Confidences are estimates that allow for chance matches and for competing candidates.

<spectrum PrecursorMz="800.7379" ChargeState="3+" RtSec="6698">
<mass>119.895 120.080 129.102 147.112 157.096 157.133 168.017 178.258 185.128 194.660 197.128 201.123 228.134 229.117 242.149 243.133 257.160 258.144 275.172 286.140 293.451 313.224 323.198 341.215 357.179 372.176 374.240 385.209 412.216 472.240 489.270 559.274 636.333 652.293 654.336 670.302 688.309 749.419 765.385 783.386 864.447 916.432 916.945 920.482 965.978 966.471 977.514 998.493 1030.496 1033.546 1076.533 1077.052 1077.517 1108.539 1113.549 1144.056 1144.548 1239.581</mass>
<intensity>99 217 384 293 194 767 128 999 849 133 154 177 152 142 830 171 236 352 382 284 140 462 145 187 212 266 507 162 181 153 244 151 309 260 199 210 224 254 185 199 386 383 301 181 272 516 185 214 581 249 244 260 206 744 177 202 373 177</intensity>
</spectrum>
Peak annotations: imm. F (120.080), y1-H2O (129.102), y1 (147.112), internal-GV (157.096), a2 (157.133), b2 (185.128), internal-VE-CO (201.123), internal-VQ (228.134), internal-VE (229.117), b3 (242.149), y2-H2O (257.160), y2-NH3 (258.144), y2 (275.172), internal-GVE (286.140), a4 (313.224), b4 (341.215), internal-AGVE (357.179), y3 (374.240), internal-GVEV (385.209), y4-NH3 (472.240), y4 (489.270), y5 (636.333), y6 (749.419), y7 (864.447), y15^2 (916.432), b9 (920.482), y16^2 (965.978), y16^2 13C (966.471), y8 (977.514), y17-CH4SO^2 (998.493), y17^2 (1030.496), b10 (1033.546), y19-CH4SO^2 (1076.533), y19^2 (1108.539), y20^2 (1144.056), y20^2 13C (1144.548), y10 (1239.581)
Leading candidate: LAGVEVSELIQM[Oxidation]DLDLFDVQK + a sodium ion in place of a proton (+21.982 Da) (site open) (strong)
Precursor neutral mass: 2399.192 Da

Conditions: The sample: organism: Saccharomyces cerevisiae. Proteolysis: trypsin. MS2 fragmentation method: HCD.